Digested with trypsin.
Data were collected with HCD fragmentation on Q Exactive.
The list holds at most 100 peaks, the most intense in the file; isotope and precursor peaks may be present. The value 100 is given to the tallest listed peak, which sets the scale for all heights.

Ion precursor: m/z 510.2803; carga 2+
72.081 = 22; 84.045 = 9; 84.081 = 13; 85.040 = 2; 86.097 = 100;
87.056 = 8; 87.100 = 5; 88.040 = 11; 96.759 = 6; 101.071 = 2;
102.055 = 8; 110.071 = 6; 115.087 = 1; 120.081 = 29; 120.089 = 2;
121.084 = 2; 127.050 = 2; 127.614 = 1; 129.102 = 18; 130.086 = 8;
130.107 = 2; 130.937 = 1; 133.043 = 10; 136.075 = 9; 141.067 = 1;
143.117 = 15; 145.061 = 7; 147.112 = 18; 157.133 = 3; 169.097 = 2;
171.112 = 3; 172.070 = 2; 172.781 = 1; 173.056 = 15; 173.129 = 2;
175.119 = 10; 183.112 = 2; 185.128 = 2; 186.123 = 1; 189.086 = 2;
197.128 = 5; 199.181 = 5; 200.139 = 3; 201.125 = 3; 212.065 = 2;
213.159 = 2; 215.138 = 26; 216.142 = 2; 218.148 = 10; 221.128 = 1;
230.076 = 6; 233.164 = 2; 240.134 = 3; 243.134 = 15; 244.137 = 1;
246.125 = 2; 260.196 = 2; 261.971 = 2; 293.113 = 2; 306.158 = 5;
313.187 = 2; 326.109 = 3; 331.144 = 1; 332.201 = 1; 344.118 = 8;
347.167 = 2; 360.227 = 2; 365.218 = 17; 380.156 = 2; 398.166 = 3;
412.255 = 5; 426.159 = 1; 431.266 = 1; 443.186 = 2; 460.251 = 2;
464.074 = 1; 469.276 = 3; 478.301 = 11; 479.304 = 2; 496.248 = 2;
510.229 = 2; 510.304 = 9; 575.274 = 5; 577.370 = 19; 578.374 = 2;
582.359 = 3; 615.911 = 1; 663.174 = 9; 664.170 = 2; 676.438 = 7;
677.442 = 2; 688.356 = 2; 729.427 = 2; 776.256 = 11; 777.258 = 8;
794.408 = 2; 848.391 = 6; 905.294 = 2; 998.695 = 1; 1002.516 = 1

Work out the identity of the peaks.
imm V 72.08
imm K-NH3 84.08
imm L/I 86.10
imm N 87.06
imm L/I iso1 87.10
a1+ 88.04
imm F 120.08
imm F iso1 121.08
y1-H2O+ 129.10
y1-NH3+ 130.09
y1-H2O+ iso1 130.11
a2+ 145.06
y1+ 147.11
internal-GN 172.07
b2+ 173.06
y2-H2O+ 200.14
y2-NH3+ 201.13
b3-H2O+ 212.07
internal-VI 213.16
y2+ 218.15
b3+ 230.08
internal-NVV 313.19
b4-H2O+ 326.11
b4+ 344.12
internal-VIF 360.23
y3+ 365.22
b5-NH3+ 426.16
internal-VIFA 431.27
b5+ 443.19
y4+ 478.30
y4+ iso1 479.30
y5+ 577.37
y5+ iso1 578.37
y6+ 676.44
y6+ iso1 677.44

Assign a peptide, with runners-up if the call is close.
DGGNVVIFAK 0.99

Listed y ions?
y1, y2, y3, y4, y5 and y6.